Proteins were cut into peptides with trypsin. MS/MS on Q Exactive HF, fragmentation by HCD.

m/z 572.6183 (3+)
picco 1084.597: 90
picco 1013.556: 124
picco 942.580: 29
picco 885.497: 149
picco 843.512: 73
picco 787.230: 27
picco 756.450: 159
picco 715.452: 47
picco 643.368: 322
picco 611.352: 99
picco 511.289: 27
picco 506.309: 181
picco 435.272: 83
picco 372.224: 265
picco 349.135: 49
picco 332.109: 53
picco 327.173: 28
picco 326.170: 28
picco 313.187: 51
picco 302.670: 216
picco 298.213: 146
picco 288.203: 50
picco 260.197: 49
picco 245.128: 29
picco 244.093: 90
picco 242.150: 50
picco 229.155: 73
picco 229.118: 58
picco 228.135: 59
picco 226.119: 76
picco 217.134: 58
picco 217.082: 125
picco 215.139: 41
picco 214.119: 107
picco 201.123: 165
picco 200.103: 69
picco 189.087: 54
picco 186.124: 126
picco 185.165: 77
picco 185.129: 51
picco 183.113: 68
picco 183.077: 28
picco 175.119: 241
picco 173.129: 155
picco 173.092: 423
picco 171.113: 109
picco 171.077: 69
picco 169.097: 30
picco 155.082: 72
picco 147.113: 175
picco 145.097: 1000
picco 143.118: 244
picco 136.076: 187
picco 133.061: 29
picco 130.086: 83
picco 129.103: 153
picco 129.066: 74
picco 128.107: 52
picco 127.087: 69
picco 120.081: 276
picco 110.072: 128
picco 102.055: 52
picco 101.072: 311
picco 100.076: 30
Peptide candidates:
1. TATDDQAQEIHAFIR - 0.99
Mods: none
Share of listed intensity explained: 53%
Bond coverage: 10 of 14
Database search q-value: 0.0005
Neutral mass: 1714.833 Da
Residues whose order the peaks leave open: T1-A2, T3-Q6
Assignments: 175.12 -> y1, 288.20 -> y2, 435.27 -> y3, 506.31 -> y4, 643.37 -> y5, 756.45 -> y6, 885.50 -> y7, 1013.56 -> y8, 1084.60 -> y9, 173.09 -> b2, 155.08 -> b2-H2O, 145.10 -> a2, 189.09 -> internal TD-CO, 200.10 -> internal QA, 217.08 -> internal TD, 244.09 -> internal DQ, 332.11 -> internal TDD, 101.07 -> imm. Q, 102.06 -> imm. E, 110.07 -> imm. H, 120.08 -> imm. F